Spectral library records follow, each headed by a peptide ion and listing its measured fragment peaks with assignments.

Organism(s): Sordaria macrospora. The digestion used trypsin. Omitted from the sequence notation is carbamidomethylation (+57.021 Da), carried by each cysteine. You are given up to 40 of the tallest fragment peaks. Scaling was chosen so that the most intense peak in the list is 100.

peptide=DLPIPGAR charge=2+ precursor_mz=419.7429
<peak mz="70.066" i="32"/> (imm. P)
<peak mz="72.081" i="3"/>
<peak mz="74.060" i="1"/>
<peak mz="84.081" i="2"/>
<peak mz="86.097" i="21"/> (imm. L/I)
<peak mz="87.055" i="3"/>
<peak mz="88.039" i="3"/> (a1)
<peak mz="120.081" i="3"/>
<peak mz="126.454" i="1"/>
<peak mz="129.102" i="3"/>
<peak mz="141.102" i="2"/>
<peak mz="147.112" i="3"/>
<peak mz="169.133" i="6"/>
<peak mz="175.119" i="4"/> (y1)
<peak mz="183.113" i="4"/>
<peak mz="183.148" i="55"/> (internal LP-CO)
<peak mz="190.065" i="2"/>
<peak mz="197.128" i="2"/>
<peak mz="199.181" i="2"/>
<peak mz="200.618" i="10"/> (y4++)
<peak mz="201.123" i="66"/> (a2)
<peak mz="211.144" i="24"/> (internal LP)
<peak mz="213.069" i="1"/>
<peak mz="229.118" i="8"/> (b2)
<peak mz="233.163" i="1"/>
<peak mz="255.078" i="1"/>
<peak mz="255.144" i="1"/>
<peak mz="294.179" i="2"/>
<peak mz="305.686" i="4"/> (y6++)
<peak mz="326.169" i="4"/> (b3)
<peak mz="340.198" i="1"/>
<peak mz="383.202" i="7"/> (y4-NH3)
<peak mz="400.229" i="100"/> (y4)
<peak mz="407.264" i="1"/>
<peak mz="513.313" i="5"/> (y5)
<peak mz="522.289" i="3"/>
<peak mz="610.365" i="44"/> (y6)
<peak mz="621.355" i="1"/>
<peak mz="642.367" i="3"/>
<peak mz="741.437" i="1"/>
Confidence: 99%

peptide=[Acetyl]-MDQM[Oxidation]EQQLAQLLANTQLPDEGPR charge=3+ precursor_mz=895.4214
<peak mz="185.128" i="3"/> (internal LA)
<peak mz="197.129" i="2"/>
<peak mz="200.103" i="7"/> (internal AQ)
<peak mz="216.098" i="5"/> (internal NT)
<peak mz="220.272" i="2"/>
<peak mz="221.076" i="4"/>
<peak mz="230.114" i="3"/> (internal TQ)
<peak mz="244.093" i="15"/> (internal DQ)
<peak mz="277.084" i="3"/> (internal M[Oxidation]E)
<peak mz="282.181" i="4"/>
<peak mz="289.083" i="3"/> (b2)
<peak mz="306.110" i="3"/>
<peak mz="313.187" i="8"/> (internal QLA)
<peak mz="329.193" i="17"/> (y3)
<peak mz="405.143" i="3"/> (internal QM[Oxidation]E)
<peak mz="417.144" i="4"/> (b3)
<peak mz="423.692" i="3"/>
<peak mz="458.234" i="27"/> (y4)
<peak mz="533.207" i="3"/>
<peak mz="564.177" i="20"/> (b4)
<peak mz="573.281" i="13"/>
<peak mz="648.230" i="4"/>
<peak mz="670.315" i="100"/> (y6)
<peak mz="693.211" i="5"/> (b5)
<peak mz="777.263" i="3"/>
<peak mz="783.398" i="35"/> (y7)
<peak mz="911.448" i="17"/> (y8)
<peak mz="949.333" i="14"/> (b7)
<peak mz="1012.497" i="24"/> (y9)
<peak mz="1062.416" i="17"/> (b8)
<peak mz="1063.406" i="20"/>
<peak mz="1108.528" i="4"/> (y10-H2O)
<peak mz="1109.514" i="26"/> (y10-NH3)
<peak mz="1126.556" i="43"/> (y10)
<peak mz="1180.549" i="35"/> (y11-NH3)
<peak mz="1197.575" i="26"/> (y11)
<peak mz="1198.588" i="33"/> (y21++)
<peak mz="1293.638" i="14"/> (y12-NH3)
<peak mz="1310.651" i="11"/> (y12)
<peak mz="1312.626" i="6"/>
Confidence: 90%

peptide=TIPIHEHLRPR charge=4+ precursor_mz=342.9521
<peak mz="101.068" i="11"/>
<peak mz="110.071" i="16"/> (imm. H)
<peak mz="112.087" i="3"/> (imm. R-NH3)
<peak mz="129.102" i="4"/>
<peak mz="143.117" i="6"/>
<peak mz="147.113" i="14"/>
<peak mz="157.108" i="3"/> (y1-H2O)
<peak mz="166.061" i="3"/>
<peak mz="169.133" i="12"/>
<peak mz="175.119" i="3"/> (y1)
<peak mz="183.149" i="48"/> (internal IP-CO)
<peak mz="187.144" i="100"/> (a2)
<peak mz="196.398" i="3"/>
<peak mz="197.129" i="10"/> (b2-H2O)
<peak mz="211.144" i="5"/> (internal IP)
<peak mz="215.138" i="8"/> (b2)
<peak mz="239.113" i="3"/> (internal HE-CO)
<peak mz="246.182" i="4"/>
<peak mz="249.098" i="4"/> (internal HE-H2O)
<peak mz="251.150" i="5"/> (internal IH)
<peak mz="267.109" i="10"/> (internal HE)
<peak mz="272.171" i="6"/> (y2)
<peak mz="283.237" i="9"/>
<peak mz="315.510" i="3"/> (y7+++)
<peak mz="339.711" i="8"/> (y5++)
<peak mz="380.194" i="2"/> (internal IHE)
<peak mz="386.159" i="3"/>
<peak mz="524.328" i="3"/> (y4-NH3)
<peak mz="541.354" i="2"/> (y4)
<peak mz="661.390" i="8"/> (y5-NH3)
<peak mz="678.417" i="7"/> (y5)
<peak mz="747.428" i="2"/>
<peak mz="788.415" i="5"/>
<peak mz="790.427" i="6"/> (y6-NH3)
<peak mz="807.459" i="15"/> (y6)
<peak mz="927.489" i="12"/> (y7-NH3)
<peak mz="944.513" i="88"/> (y7)
<peak mz="1057.602" i="29"/> (y8)
<peak mz="1067.580" i="3"/>
<peak mz="1154.652" i="4"/> (y9)
Confidence: 99%

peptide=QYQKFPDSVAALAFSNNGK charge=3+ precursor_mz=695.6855
<peak mz="157.133" i="10"/> (internal AL-CO)
<peak mz="185.128" i="12"/> (internal AL)
<peak mz="204.133" i="6"/> (y2)
<peak mz="213.087" i="14"/> (internal PD)
<peak mz="247.106" i="9"/>
<peak mz="256.165" i="9"/> (internal AAL)
<peak mz="264.134" i="9"/> (a2)
<peak mz="282.108" i="6"/> (internal PDS-H2O)
<peak mz="292.129" i="12"/> (b2)
<peak mz="300.119" i="10"/> (internal PDS)
<peak mz="318.177" i="13"/> (y3)
<peak mz="402.176" i="7"/> (b3-H2O)
<peak mz="403.160" i="10"/> (b3-NH3)
<peak mz="415.192" i="8"/> (y4-NH3)
<peak mz="432.220" i="15"/> (y4)
<peak mz="502.222" i="11"/> (y5-NH3)
<peak mz="519.253" i="42"/> (y5)
<peak mz="533.267" i="8"/>
<peak mz="547.263" i="7"/> (b9++)
<peak mz="559.784" i="10"/>
<peak mz="573.782" i="11"/> (b10-H2O++)
<peak mz="574.273" i="10"/> (b10-NH3++)
<peak mz="582.786" i="15"/> (b10++)
<peak mz="649.290" i="8"/> (y6-NH3)
<peak mz="666.320" i="80"/> (y6)
<peak mz="678.320" i="13"/> (b5-NH3)
<peak mz="720.331" i="9"/> (y7-NH3)
<peak mz="737.355" i="100"/> (y7)
<peak mz="850.442" i="47"/> (y8)
<peak mz="921.478" i="36"/> (y9)
<peak mz="959.434" i="11"/>
<peak mz="977.436" i="14"/> (b8-NH3)
<peak mz="992.511" i="36"/> (y10)
<peak mz="1029.497" i="12"/>
<peak mz="1047.520" i="24"/>
<peak mz="1058.494" i="9"/>
<peak mz="1075.497" i="18"/>
<peak mz="1217.591" i="16"/> (b11-H2O)
<peak mz="1218.572" i="7"/> (b11-NH3)
<peak mz="1235.602" i="7"/> (b11)
Confidence: 99%

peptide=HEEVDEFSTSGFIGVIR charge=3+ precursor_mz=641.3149
<peak mz="132.101" i="6"/>
<peak mz="136.076" i="18"/>
<peak mz="166.086" i="6"/>
<peak mz="171.076" i="11"/>
<peak mz="175.119" i="12"/> (y1)
<peak mz="203.139" i="6"/>
<peak mz="235.107" i="3"/> (internal FS)
<peak mz="267.109" i="11"/> (b2)
<peak mz="271.177" i="3"/> (y2-NH3)
<peak mz="288.203" i="6"/> (y2)
<peak mz="292.130" i="4"/> (internal SGF)
<peak mz="378.139" i="3"/> (b3-H2O)
<peak mz="387.270" i="4"/> (y3)
<peak mz="396.149" i="7"/> (b3)
<peak mz="427.265" i="3"/> (y4-NH3)
<peak mz="444.292" i="61"/> (y4)
<peak mz="495.218" i="10"/> (b4)
<peak mz="557.377" i="44"/> (y5)
<peak mz="610.246" i="29"/> (b5)
<peak mz="704.444" i="28"/> (y6)
<peak mz="711.290" i="5"/> (a6)
<peak mz="721.270" i="4"/>
<peak mz="739.289" i="100"/> (b6)
<peak mz="761.466" i="81"/> (y7)
<peak mz="778.474" i="6"/>
<peak mz="848.498" i="69"/> (y8)
<peak mz="858.353" i="6"/>
<peak mz="868.349" i="4"/> (b7-H2O)
<peak mz="886.355" i="38"/> (b7)
<peak mz="949.545" i="27"/> (y9)
<peak mz="955.374" i="23"/> (b8-H2O)
<peak mz="973.384" i="9"/> (b8)
<peak mz="1000.557" i="22"/>
<peak mz="1036.573" i="17"/> (y10)
<peak mz="1038.411" i="4"/>
<peak mz="1182.461" i="3"/>
<peak mz="1200.470" i="4"/> (b11-H2O)
<peak mz="1218.484" i="11"/> (b11)
<peak mz="1442.754" i="15"/>
<peak mz="1443.734" i="3"/>
Confidence: 99%